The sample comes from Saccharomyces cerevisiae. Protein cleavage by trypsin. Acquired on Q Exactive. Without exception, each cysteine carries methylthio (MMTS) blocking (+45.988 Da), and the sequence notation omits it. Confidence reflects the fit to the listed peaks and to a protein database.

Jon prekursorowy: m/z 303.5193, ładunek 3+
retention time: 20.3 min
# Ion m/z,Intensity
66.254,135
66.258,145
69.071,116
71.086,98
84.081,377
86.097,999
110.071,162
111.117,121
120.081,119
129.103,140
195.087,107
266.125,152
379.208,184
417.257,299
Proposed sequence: HGAIINRK, 99%
Formula: C39H69N15O10
Mass error: +1.0 ppm
Bonds covered: 4 of 7
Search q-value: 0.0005
Organism: Saccharomyces cerevisiae
Precursor neutral mass: 907.536 Da
Order taken from the database: H1-G2, N6-K8
Fragment matches:
- L/I immonium, 86.097
- K-NH3 immonium, 84.081
- y3, 417.257
- b4, 379.208
- H immonium, 110.071
- b3, 266.125
- y1-H2O, 129.103
- b2, 195.087